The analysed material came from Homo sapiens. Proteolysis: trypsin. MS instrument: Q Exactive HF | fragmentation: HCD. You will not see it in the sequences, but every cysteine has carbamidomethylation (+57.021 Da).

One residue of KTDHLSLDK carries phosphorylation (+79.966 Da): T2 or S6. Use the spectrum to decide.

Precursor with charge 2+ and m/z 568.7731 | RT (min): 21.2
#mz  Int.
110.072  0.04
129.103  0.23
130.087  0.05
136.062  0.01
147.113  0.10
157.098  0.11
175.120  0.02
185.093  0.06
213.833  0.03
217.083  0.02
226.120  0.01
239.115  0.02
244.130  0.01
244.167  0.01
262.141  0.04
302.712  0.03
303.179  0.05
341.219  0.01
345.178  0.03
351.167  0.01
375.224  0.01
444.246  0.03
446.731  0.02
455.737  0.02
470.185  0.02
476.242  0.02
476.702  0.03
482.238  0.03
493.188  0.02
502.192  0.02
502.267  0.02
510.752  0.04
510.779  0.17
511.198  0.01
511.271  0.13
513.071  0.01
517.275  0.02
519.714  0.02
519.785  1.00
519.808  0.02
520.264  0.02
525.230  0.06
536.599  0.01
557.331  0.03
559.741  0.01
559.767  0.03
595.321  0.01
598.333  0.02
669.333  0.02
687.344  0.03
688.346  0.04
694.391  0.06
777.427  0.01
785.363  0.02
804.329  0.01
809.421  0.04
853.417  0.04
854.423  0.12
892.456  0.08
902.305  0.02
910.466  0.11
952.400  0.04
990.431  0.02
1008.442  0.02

When tested against b_3 at 345.178, b_4 at 482.238 and b_5 at 595.321, the placement at S6 holds and the placement at T2 does not. Answer: S6 (KTDHLS(+79.97)LDK).

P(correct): 0.99
Identified fragments: y_1 (147.113), y_2 (262.141), y_3 (375.224), y_8 (1008.442), b_3 (345.178), b_4 (482.238), b_5 (595.321), b_8 (990.431), y_1-H2O (129.103), y_1-NH3 (130.087), y_2-H2O (244.130), y_4-H3PO4 (444.246), y_5-H3PO4 (557.331), y_6-H3PO4 (694.391), y_7-H3PO4 (809.421), y_8-H3PO4 (910.466), y_8-H3PO4++ (455.737), b_7-H3PO4 (777.427), b_8-H3PO4 (892.456), b_8-H3PO4++ (446.731), p-H3PO4++ (519.785), p-H2O++ (559.767), internal TD (217.083), imm(H) (110.072)